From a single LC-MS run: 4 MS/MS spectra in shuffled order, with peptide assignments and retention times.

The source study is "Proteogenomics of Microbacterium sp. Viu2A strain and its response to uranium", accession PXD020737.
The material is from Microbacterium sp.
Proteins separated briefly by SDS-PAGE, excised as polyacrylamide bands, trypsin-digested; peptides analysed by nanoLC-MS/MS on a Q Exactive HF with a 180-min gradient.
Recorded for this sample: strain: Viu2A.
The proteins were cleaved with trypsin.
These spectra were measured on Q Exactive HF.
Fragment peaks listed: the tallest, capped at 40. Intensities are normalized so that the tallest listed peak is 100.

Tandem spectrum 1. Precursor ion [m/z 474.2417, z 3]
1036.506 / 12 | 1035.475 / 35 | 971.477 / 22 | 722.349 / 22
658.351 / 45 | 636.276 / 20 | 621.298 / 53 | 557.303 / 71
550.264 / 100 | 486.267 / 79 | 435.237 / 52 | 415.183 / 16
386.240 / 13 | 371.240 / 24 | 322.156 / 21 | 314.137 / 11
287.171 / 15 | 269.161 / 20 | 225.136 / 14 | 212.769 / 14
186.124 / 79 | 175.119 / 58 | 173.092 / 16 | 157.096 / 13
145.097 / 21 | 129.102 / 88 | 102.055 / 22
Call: VGKTPSETADLM(+15.99)R
Certainty: 99%
Fragment matches: 102.055 is E immonium, 129.102 is a2, 145.097 is internal TA-CO, 157.096 is b2, 173.092 is internal TA, 175.119 is y1, 186.124 is internal GK, 269.161 is internal GKT-H2O, 287.171 is internal GKT, 322.156 is y2, 371.240 is y3-CH4SO, 386.240 is b4, 415.183 is internal TPSE, 435.237 is y3, 486.267 is y4-CH4SO, 550.264 is y4, 557.303 is y5-CH4SO, 621.298 is y5, 658.351 is y6-CH4SO, 722.349 is y6, 971.477 is y9-CH4SO, 1035.475 is y9
Elution time: 23.1 minutes

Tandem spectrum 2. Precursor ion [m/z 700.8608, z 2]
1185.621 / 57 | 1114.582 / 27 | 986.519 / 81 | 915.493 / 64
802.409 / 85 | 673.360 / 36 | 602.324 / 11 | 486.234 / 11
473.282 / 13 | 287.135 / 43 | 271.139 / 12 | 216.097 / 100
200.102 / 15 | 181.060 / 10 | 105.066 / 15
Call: SQAQAIEAEAQVR
Certainty: 99%
Fragment matches: 200.102 is internal QA, 216.097 is b2, 271.139 is internal AQA, 287.135 is b3, 473.282 is y4, 486.234 is b5, 602.324 is y5, 673.360 is y6, 802.409 is y7, 915.493 is y8, 986.519 is y9, 1114.582 is y10, 1185.621 is y11
Elution time: 45.5 minutes

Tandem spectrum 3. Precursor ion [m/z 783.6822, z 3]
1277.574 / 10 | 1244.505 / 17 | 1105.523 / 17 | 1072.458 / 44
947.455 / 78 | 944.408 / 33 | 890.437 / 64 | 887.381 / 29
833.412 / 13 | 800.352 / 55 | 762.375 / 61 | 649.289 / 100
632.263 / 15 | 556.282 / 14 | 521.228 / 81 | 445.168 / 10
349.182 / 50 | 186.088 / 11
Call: RVGGADEDSGQGDGTGGAIQGDSSR
Certainty: 99%
Fragment matches: 186.088 is internal GQ, 349.182 is y3, 521.228 is y5, 556.282 is b6, 632.263 is y6-NH3, 649.289 is y6, 762.375 is y7, 800.352 is b8, 833.412 is y8, 887.381 is b9, 890.437 is y9, 944.408 is b10, 947.455 is y10, 1072.458 is b11, 1105.523 is y12, 1244.505 is b13, 1277.574 is y14
Elution time: 22.3 minutes

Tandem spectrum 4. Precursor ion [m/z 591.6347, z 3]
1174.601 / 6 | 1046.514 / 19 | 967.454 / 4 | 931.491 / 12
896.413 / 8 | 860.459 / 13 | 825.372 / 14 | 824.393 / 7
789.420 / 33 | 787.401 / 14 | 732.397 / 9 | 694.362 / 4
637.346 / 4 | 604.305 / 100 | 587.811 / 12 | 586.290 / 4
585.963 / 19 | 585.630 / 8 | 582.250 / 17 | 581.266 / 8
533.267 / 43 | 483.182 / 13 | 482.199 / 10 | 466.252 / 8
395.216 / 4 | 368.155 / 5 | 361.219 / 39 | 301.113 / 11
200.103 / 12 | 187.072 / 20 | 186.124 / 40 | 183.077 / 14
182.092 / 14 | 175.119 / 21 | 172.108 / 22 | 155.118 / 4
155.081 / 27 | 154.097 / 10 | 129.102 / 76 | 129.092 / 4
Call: QAGENVKDAAGKAGDSVR
Certainty: 99%
Fragment matches: 172.108 is a2, 175.119 is y1, 182.092 is b2-H2O, 183.077 is b2-NH3, 186.124 is internal GK, 187.072 is internal GE, 200.103 is b2, 301.113 is internal GEN, 361.219 is y3, 368.155 is b4-H2O, 395.216 is y8++, 466.252 is y10++, 482.199 is b5-H2O, 483.182 is b5-NH3, 533.267 is y5, 581.266 is b6-H2O, 582.250 is b6-NH3, 585.630 is parent-H2O+++, 585.963 is parent-NH3+++, 586.290 is y6-H2O, 587.811 is y12++, 604.305 is y6, 637.346 is y13++, 694.362 is y14++, 732.397 is y7, 787.401 is y16++, 789.420 is y8, 824.393 is b8-H2O, 825.372 is b8-NH3, 860.459 is y9, 896.413 is b9-NH3, 931.491 is y10, 967.454 is b10-NH3, 1046.514 is y11
Elution time: 24.4 minutes